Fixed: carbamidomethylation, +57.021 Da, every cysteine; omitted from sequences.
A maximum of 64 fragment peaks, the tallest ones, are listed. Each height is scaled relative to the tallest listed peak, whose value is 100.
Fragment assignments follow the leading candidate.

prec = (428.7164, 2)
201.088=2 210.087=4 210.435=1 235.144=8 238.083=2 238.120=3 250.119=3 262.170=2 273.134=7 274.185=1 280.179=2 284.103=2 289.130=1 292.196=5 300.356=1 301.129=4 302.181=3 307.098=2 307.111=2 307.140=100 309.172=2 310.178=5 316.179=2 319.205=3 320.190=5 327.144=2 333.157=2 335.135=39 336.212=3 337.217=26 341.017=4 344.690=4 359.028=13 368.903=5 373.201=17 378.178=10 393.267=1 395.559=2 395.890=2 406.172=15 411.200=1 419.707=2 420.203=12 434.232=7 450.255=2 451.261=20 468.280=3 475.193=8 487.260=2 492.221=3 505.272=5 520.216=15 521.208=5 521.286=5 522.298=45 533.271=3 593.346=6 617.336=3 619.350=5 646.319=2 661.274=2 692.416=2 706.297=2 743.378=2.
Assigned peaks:
  273.13 internal-YH-CO
  301.13 internal-YH
  307.14 a3
  335.14 b3
  378.18 a4
  406.17 b4
  419.71 precursor-H2O 2+
  420.20 precursor-NH3 2+
  434.23 y3-NH3
  451.26 y3
  505.27 y4-NH3
  522.30 y4
  706.30 b6
Interpretation: NGYAYHK(+4.03)
ID confidence: 60%

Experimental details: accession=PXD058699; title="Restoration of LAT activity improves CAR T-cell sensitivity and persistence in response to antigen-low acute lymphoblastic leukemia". The sample was taken from Homo sapiens. Conditions of this sample: strain: Jurkat (CD22BBz CAR clone) co-incubated with NALM6; material: cells; time: 15 min co-incubation; extract: phosphopeptides (TiO2 and Fe-NTA enrichment); fraction: high pH fraction 6. Protein digestion was performed with trypsin. The peptide ions were fragmented by HCD; the mass spectrometer was Q Exactive HF-X.